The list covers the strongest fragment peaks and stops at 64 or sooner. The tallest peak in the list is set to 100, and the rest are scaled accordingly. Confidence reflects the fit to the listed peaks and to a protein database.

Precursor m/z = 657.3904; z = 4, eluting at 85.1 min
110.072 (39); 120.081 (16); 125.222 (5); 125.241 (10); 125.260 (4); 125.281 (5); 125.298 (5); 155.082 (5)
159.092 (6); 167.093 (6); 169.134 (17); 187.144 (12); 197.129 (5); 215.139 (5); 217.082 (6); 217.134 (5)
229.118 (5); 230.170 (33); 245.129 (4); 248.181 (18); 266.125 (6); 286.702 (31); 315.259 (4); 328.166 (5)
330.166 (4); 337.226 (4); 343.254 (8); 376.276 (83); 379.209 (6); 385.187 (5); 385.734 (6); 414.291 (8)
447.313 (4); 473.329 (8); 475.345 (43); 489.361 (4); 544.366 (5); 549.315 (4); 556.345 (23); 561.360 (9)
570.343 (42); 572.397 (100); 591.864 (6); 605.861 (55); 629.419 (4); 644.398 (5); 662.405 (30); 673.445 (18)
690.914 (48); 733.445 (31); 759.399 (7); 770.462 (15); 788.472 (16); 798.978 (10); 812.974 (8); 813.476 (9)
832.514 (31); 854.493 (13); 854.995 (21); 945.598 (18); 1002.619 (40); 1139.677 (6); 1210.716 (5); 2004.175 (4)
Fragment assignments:
y(1) 376.28
y(2) 475.35
y(3) 572.40
y(3)^2+ 286.70
y(4) 673.45
y(4)^2+ 337.23
y(5) 788.47
b(1) 343.25
b(2) 414.29
b(3) 561.36
b(4) 662.41
b(5) 733.45
b(6) 832.51
b(7) 945.60
b(8) 1002.62
b(9) 1139.68
b(9)^2+ 570.34
b(10) 1210.72
b(10)^2+ 605.86
b(12)^2+ 690.91
b(14)^2+ 812.97
y(5)-H2O 770.46
y(5)-H2O^2+ 385.73
b(4)-H2O 644.40
b(15)-H2O^2+ 854.49
a(1) 315.26
internal GP 155.08
internal PV-CO 169.13
internal TI-CO 187.14
internal PV 197.13
internal TI 215.14
internal DT 217.08
internal PF-CO 217.13
internal ID 229.12
internal PF 245.13
internal GHA 266.13
internal TID 330.17
internal LGHA 379.21
imm H 110.07
imm F 120.08
cleaved tag 230.17
b(14)^2+ 13C 813.48
b(15)-H2O^2+ 13C 855.00
Top candidate: [TMT6plex]-LAFTAVLGHALGPFTIDTPVK[TMT6plex] [confident]
Bonds covered: 17 of 20
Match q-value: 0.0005
From protein: C1q domain-containing protein (A0A8C4ZTP5)
Residues: 73-93
Protein's organism: Gadus morhua
Neutral mass: 2625.532 Da

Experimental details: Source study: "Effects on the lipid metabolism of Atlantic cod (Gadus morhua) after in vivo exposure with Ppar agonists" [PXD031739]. Origin (species): Gadus morhua. Recorded for this sample: material: liver. The proteins underwent trypsin digestion. Note that the data were acquired on Q Exactive with HCD fragmentation.